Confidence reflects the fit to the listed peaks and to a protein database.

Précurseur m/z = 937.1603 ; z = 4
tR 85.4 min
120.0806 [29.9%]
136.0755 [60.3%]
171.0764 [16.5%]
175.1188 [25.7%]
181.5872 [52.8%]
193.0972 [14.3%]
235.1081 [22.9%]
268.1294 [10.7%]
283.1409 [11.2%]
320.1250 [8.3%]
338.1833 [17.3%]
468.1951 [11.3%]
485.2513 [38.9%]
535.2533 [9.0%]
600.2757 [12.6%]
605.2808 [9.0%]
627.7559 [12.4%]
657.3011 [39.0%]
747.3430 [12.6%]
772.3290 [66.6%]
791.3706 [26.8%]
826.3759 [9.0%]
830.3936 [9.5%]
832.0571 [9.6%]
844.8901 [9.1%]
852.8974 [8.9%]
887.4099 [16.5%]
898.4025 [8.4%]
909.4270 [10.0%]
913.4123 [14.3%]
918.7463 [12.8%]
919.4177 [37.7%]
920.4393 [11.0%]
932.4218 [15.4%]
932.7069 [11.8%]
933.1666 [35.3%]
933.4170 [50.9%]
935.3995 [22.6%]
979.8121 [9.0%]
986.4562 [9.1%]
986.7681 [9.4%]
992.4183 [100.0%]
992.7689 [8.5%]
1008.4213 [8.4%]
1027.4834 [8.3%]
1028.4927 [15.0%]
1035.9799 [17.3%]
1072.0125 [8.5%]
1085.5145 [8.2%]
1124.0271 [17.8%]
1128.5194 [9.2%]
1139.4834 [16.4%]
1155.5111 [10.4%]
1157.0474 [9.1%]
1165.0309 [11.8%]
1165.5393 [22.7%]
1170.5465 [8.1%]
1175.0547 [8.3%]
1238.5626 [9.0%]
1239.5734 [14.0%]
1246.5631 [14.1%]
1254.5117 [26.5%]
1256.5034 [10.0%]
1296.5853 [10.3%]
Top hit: GPQGHQGPAGP(+15.99)P(+15.99)GPP(+15.99)GPP(+15.99)GP(+15.99)PGVSGGGYDFGYDGDFYR
Chance of being right: 20%
Alternatives: GPQGHQGPAGP(+15.99)P(+15.99)GPPGP(+15.99)P(+15.99)GPP(+15.99)GVSGGGYDFGYDGDFYR (15%); GPQGHQGPAGP(+15.99)P(+15.99)GPPGPP(+15.99)GP(+15.99)P(+15.99)GVSGGGYDFGYDGDFYR (15%); GPQGHQGPAGP(+15.99)P(+15.99)GPP(+15.99)GP(+15.99)P(+15.99)GPPGVSGGGYDFGYDGDFYR (5%); anything else (45%)
Assignments, taking the likeliest candidate: 120.0806 imm F, 136.0755 imm Y, 171.0764 int(GP(+15.99)), 175.1188 y1, 268.1294 int(P(+15.99)GP), 283.1409 b3, 320.1250 int(DFG), 338.1833 y2, 468.1951 y7 2+, 485.2513 y3, 535.2533 int(P(+15.99)GPP(+15.99)GP), 600.2757 y4, 605.2808 b6, 627.7559 y10 2+, 657.3011 y5, 772.3290 y6, 830.3936 b9, 852.8974 b19 2+, 887.4099 b10, 909.4270 b20 2+, 935.3995 y7, 986.4562 b22 2+, 992.4183 y8, 1027.4834 b23-NH3 2+, 1035.9799 b23 2+, 1139.4834 y9, 1165.0309 b27 2+, 1165.5393 b27 2+ iso1, 1170.5465 b13, 1246.5631 b28 2+, 1254.5117 y10

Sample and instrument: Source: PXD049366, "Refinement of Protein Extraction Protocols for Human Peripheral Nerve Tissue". The biological source of the sample is Homo sapiens. The sample: material: sural nerve tissue, fresh frozen; extract: 8 M urea, Bioruptor sonication. The protease here was trypsin. Fragment spectra were generated by HCD and measured on Orbitrap Eclipse.